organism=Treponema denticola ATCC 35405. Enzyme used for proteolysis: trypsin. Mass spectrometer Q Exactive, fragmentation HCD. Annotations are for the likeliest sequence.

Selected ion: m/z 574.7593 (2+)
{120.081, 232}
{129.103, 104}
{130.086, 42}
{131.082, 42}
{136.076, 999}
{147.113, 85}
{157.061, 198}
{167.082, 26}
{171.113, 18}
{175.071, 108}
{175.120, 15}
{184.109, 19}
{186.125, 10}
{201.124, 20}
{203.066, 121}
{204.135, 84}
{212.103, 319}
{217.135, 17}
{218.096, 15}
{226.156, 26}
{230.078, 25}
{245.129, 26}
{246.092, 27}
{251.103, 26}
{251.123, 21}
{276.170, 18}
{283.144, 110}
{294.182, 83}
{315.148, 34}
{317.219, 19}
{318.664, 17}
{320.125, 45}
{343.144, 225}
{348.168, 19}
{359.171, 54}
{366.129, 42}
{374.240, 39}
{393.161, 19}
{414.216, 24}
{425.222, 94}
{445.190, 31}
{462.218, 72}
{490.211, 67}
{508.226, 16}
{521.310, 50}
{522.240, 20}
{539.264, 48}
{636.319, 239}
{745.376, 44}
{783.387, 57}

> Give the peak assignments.
147.113 y1 +K
294.182 y2 +F
425.222 y3 +M
539.264 y4 +N
636.319 y5 +P
318.664 y5++
783.387 y6 +F
203.066 b2 +SD
366.129 b3 +Y
129.103 y1-H2O
130.086 y1-NH3
276.170 y2-H2O
522.240 y4-NH3
175.071 a2
184.109 int. PN-CO
212.103 int. PN
217.135 int. FP-CO
218.096 int. NM-CO
245.129 int. FP
246.092 int. NM
343.144 int. PNM
359.171 int. FPN
393.161 int. NMF
490.211 int. FPNM
120.081 Imm-F
136.076 Imm-Y

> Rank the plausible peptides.
SDYFPNMFK - 0.99